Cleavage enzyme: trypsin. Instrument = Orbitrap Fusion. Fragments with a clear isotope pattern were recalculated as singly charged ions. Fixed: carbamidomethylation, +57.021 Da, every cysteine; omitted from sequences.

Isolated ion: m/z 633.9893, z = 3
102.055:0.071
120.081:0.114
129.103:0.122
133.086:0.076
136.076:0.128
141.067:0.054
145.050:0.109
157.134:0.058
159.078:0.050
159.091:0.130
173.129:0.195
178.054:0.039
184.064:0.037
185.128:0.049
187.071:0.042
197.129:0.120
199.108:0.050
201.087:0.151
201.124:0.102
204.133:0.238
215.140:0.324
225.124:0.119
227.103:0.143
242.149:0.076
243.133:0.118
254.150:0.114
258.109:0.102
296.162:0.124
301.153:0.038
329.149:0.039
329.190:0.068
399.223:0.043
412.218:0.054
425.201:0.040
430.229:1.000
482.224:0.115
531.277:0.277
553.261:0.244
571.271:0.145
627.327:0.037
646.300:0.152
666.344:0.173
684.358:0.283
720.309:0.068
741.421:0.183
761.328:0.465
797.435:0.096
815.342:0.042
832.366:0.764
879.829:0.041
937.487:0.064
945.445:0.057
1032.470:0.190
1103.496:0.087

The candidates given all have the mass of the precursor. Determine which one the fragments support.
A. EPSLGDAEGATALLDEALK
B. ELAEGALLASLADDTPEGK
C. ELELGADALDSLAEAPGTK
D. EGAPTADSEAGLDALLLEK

B, i.e. ELAEGALLASLADDTPEGK.

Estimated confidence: 0.99
What each peak is: {"102.055": "a1", "129.103": "y1-H2O", "141.067": "int. AS-H2O", "157.134": "int. LA-CO", "159.078": "int. AS", "173.129": "int. SL-CO", "185.128": "int. LA", "187.071": "int. EG", "199.108": "int. TP", "201.087": "int. AE", "201.124": "int. SL", "204.133": "y2", "215.140": "a2", "225.124": "b2-H2O", "227.103": "int. PE", "242.149": "int. GAL", "243.133": "b2", "258.109": "int. AEG", "296.162": "b3-H2O", "412.218": "y4-H2O", "425.201": "b4-H2O", "430.229": "y4", "482.224": "b5-H2O", "531.277": "y5", "553.261": "b6-H2O", "571.271": "b6", "646.300": "y6", "666.344": "b7-H2O", "684.358": "b7", "761.328": "y7", "797.435": "b8", "815.342": "y8-NH3", "832.366": "y8", "937.487": "b10-H2O", "945.445": "y9", "1032.470": "y10"}